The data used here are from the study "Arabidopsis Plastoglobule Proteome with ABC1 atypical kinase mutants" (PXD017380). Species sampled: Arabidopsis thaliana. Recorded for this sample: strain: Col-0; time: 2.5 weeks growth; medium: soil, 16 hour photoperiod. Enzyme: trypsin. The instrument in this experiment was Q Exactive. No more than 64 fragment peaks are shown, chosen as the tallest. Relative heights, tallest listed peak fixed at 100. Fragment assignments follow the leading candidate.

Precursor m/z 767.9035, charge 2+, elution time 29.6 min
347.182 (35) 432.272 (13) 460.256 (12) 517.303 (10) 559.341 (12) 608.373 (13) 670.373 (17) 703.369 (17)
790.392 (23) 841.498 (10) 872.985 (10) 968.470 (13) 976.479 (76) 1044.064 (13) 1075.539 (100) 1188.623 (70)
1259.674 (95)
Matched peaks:
| m/z | ion |
|---|---|
| 347.182 | b3 |
| 460.256 | b4 |
| 517.303 | y5 |
| 559.341 | b5 |
| 703.369 | y7 |
| 790.392 | y8 |
| 976.479 | y9 |
| 1075.539 | y10 |
| 1188.623 | y11 |
| 1259.674 | y12 |
Interpretation: M[+15.9949]KAIVWSGEELGAK - 99%
Calculated monoisotopic mass: 1533.7861 Da
Error: +4.1 ppm
Intensity explained: 84%
Precursor neutral mass: 1533.792 Da
Residues the ladder does not order: M1-K2, G8-E9, E10-K14